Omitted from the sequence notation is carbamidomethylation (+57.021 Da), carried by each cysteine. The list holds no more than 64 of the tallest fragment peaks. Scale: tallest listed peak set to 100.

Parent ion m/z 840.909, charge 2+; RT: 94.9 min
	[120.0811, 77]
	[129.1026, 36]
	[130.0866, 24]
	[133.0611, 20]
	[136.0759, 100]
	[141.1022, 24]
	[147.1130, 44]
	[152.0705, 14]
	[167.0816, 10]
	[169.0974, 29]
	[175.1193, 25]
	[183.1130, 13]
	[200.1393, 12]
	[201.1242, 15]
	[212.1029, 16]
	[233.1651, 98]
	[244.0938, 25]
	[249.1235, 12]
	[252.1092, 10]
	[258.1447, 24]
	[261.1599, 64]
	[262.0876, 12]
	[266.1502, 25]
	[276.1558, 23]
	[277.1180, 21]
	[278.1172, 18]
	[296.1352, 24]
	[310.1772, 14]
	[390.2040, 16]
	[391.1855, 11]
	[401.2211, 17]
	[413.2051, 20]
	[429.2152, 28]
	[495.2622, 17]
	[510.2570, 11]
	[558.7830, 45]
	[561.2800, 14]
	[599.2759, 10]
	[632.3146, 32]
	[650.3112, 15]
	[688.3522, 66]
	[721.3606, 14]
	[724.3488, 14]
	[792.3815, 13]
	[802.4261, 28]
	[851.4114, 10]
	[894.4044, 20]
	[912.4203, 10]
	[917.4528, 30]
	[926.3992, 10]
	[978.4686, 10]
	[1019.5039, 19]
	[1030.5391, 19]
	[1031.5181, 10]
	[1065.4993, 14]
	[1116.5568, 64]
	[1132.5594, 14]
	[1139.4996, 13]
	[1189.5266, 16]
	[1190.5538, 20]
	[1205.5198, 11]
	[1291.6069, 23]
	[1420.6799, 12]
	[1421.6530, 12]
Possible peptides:
1) IFETCIDGLHNAYK, 99%
Modifications: only the fixed ones; Theoretical neutral mass: 1679.7977 Da; Matched intensity: 46%; Cleavages seen: 10 of 13; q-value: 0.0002; Source protein: DUF19 domain-containing protein (CELE_F54F7.3, Q20790); Location: 48-61; Measured neutral mass: 1679.803 Da; Residues the ladder does not order: I1-F2, G8-L9, N11-A12
Labelled peaks: {"120.0811": "imm(F)", "129.1026": "y1-H2O+", "130.0866": "y1-NH3+", "136.0759": "imm(Y)", "147.1130": "y1+", "233.1651": "a2+", "249.1235": "internal-FE-CO", "252.1092": "internal-HN", "261.1599": "b2+", "262.0876": "internal-TC", "277.1180": "internal-FE", "310.1772": "y2+", "390.2040": "b3+", "495.2622": "y4+", "632.3146": "y5+", "802.4261": "y7+", "917.4528": "y8+", "1030.5391": "y9+", "1190.5538": "y10+", "1291.6069": "y11+", "1420.6799": "y12+"}

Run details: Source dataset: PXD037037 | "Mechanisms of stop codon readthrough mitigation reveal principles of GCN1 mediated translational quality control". The study's record names Caenorhabditis elegans and Homo sapiens. The study examines how metazoan cells clear proteins made by stop codon readthrough into the 3′UTR, involving the BAG6 chaperone complex and the ribosome collision sensor GCN1. Proteomics covers affinity pull-downs (GFP-Trap interactome and mRNA pull-down of a YFP reporter) from C. elegans and samples from human HEK293 cells. Protease for the digest: trypsin. The spectra come from Q Exactive HF, and fragmentation was by HCD.